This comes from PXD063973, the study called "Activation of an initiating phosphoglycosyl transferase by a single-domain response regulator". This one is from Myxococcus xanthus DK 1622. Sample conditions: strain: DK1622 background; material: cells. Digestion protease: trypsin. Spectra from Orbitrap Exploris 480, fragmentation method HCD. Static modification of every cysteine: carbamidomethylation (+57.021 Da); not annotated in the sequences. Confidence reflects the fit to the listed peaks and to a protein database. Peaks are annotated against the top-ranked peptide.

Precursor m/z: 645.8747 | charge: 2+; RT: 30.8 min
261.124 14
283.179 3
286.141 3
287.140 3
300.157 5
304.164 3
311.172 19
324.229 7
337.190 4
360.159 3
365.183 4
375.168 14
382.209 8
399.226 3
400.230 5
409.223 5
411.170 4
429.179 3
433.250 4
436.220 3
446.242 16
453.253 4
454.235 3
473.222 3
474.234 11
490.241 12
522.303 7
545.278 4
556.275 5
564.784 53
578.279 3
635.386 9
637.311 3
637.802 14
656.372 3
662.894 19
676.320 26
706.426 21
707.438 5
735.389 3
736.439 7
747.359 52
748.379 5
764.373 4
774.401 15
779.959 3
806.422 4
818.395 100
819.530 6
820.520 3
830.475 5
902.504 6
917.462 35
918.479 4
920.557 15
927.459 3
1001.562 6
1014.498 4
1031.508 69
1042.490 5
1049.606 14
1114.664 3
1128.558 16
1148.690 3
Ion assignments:
409.223  y3
522.303  y4
635.386  y5
706.426  y6
920.557  y8
1049.606  y9
1148.690  y10
656.372  b7
454.235  b5-H2O
Matches: {"AAVETLAIIAYR": "90%"}
PTMs: none | Error: +0.4 ppm | Cleavages seen: 7 of 11 | Protein: Segregation and condensation protein B (scpB, Q1D5Q1) | Location: 163-174 | Taxon: Myxococcus xanthus | Precursor neutral mass: 1289.735 Da | Residues the ladder does not order: T5-L6, A10-R12
Another precursor seems to contribute: YPNVAAWWER (2+, m/z 646.31): b2 261.124, y2 304.164, b3 375.168, b4 474.234, y3 490.241, b5 545.278, y4 676.320, y5 747.359, y6 818.395, y7 917.462, y8 1031.508, y9 1128.558